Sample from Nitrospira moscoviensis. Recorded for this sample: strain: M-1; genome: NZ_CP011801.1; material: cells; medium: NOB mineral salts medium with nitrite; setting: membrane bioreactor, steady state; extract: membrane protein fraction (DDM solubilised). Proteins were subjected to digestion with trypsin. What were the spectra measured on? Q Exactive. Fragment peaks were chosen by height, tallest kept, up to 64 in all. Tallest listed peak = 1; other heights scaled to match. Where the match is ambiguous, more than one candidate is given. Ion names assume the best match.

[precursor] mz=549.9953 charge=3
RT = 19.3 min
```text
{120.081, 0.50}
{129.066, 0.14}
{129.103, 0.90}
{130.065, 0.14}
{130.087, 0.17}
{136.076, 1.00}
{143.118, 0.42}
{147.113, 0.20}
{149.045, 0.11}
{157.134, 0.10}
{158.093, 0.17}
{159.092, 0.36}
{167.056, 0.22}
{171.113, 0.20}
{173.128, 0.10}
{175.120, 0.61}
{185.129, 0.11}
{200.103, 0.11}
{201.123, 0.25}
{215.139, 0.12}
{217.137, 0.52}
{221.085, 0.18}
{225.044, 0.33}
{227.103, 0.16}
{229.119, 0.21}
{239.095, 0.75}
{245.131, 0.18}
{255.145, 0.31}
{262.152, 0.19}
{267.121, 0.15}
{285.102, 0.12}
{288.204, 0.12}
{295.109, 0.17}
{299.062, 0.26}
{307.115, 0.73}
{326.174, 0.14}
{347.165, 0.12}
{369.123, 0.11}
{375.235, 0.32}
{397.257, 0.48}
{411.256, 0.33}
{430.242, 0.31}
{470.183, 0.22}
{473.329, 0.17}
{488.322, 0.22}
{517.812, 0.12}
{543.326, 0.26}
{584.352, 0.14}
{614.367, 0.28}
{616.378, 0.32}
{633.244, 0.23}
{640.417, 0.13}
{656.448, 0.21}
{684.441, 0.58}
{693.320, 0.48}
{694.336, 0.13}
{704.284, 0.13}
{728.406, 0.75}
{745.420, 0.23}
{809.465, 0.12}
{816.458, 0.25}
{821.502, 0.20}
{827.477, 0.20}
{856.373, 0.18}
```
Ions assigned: y1-NH3 158.093, a2 173.128, y1 175.120, b2 201.123, y2-NH3 255.145, b7^2 411.256, y4 430.242, b9^2 517.812, y5 543.326, y6 614.367, a6 656.448, b6 684.441, y7 728.406, y8-H2O 809.465, b7 821.502, y8 827.477
Proposed peptides:
* ISRLTLHVNALSAPR, 99%
Modified residues: none | Elemental formula: C72H126N24O20 | Monoisotopic mass: 1646.9580 Da | Mass error: +3.7 ppm | Matched intensity: 27% | Backbone bonds with an ion: 8 of 14 | Protein's organism: Nitrospira moscoviensis | Neutral mass: 1646.964 Da